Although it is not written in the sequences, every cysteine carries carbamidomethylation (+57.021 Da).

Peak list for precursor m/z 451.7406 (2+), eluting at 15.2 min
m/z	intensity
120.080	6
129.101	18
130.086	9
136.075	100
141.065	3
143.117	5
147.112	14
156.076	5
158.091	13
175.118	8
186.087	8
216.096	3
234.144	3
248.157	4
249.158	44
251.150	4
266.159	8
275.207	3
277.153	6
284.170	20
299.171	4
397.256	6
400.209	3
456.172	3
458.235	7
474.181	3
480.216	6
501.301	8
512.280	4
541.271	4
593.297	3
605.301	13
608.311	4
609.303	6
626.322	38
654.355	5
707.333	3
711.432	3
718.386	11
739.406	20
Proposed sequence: YLNDLHK (firm, 99%)
Mods: none | Formula: C41H63N11O12 | Precursor error: +1.0 ppm | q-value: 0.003 | Protein: SRP54-type proteins GTP-binding domain-containing protein (CELE_F38A1.8, G4RYA5) | Residues the ladder does not order: none
Peak annotations:
* 129.101 = y1-18
* 130.086 = y1-17
* 136.075 = immonium Y
* 147.112 = y1
* 249.158 = a2
* 251.150 = int LH
* 266.159 = y2-18
* 277.153 = b2
* 284.170 = y2
* 397.256 = y3
* 480.216 = int NDLH
* 512.280 = y4
* 608.311 = y5-18
* 626.322 = y5
* 739.406 = y6

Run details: Taxonomy: Caenorhabditis elegans. Digested with trypsin. Fragmentation by HCD; spectra measured on Orbitrap Exploris 480.